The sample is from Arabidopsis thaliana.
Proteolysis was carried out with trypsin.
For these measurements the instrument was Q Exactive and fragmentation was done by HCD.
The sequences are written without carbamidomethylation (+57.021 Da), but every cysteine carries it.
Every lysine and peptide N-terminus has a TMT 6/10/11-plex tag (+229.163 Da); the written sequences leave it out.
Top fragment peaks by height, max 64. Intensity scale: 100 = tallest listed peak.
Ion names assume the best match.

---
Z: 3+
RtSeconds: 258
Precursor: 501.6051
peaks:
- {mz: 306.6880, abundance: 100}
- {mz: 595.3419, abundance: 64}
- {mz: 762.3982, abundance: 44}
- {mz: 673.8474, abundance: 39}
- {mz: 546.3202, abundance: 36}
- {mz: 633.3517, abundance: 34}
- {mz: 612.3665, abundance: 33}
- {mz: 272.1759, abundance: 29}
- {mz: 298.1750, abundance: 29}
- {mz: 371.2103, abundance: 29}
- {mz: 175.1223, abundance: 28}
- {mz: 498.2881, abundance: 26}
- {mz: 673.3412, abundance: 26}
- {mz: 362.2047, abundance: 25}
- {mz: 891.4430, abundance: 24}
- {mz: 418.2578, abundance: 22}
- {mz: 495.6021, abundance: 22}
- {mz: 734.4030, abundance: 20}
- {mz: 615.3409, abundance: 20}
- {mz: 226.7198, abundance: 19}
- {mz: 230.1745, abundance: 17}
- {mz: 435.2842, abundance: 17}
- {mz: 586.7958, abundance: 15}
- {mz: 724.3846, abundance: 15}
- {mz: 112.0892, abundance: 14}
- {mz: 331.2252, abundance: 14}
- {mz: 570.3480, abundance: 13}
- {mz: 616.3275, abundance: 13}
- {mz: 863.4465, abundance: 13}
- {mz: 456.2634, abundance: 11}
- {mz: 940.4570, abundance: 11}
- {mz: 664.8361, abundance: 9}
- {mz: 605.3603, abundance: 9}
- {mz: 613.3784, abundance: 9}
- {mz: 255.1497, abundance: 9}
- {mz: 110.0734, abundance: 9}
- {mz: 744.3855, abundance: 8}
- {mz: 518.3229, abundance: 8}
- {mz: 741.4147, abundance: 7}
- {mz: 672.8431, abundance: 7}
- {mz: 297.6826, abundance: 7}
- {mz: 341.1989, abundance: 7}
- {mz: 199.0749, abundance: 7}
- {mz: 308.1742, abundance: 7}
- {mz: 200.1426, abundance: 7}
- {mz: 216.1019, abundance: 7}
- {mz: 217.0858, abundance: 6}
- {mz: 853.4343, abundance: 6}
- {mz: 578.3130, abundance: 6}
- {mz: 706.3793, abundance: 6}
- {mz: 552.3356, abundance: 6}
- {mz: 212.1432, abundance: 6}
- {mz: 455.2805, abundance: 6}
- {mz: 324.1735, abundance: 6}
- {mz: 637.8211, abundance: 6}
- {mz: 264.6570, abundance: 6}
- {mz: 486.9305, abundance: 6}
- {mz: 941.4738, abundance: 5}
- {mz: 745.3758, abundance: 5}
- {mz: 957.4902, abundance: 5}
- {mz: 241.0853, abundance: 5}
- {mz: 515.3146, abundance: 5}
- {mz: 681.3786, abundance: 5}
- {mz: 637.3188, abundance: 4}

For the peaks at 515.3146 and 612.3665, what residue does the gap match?
Subtraction gives 97.0519, which matches the residue mass of proline (P) (97.0528).

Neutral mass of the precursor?
By the relation M = (m/z − 1.00728) × 3, M is 1501.793 Da.

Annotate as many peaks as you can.
175.12	y1 +R
272.18	y2 +P
515.31	y4 +SR
612.37	y5 +P
306.69	y5^2
741.41	y6 +E
371.21	y6^2
957.49	y8 +SE
586.80	y10^2 +SQ
331.23	b1 +T
418.26	b2 +S
546.32	b3 +Q
633.35	b4 +S
762.40	b5 +E
891.44	b6 +E
255.15	y2-17
498.29	y4-17
595.34	y5-17
297.68	y5-18^2
298.18	y5-17^2
724.38	y6-17
362.20	y6-18^2
853.43	y7-17
940.46	y8-17
615.34	b4-18
744.39	b5-18
745.38	b5-17
518.32	a3
605.36	a4
734.40	a5
863.45	a6
495.60	precursor-18^3
199.07	internal SE-18
216.10	internal SQ
217.09	internal SE
341.20	internal PSR
112.09	R-17 immonium
230.17	cleaved tag
613.38	y5 M+1
941.47	y8-17 M+1

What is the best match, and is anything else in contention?
TSQSEEPSRPR, 0.99

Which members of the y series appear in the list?
y1, y2, y4, y5, y6, y8 and y10.

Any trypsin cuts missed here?
Zero missed sites.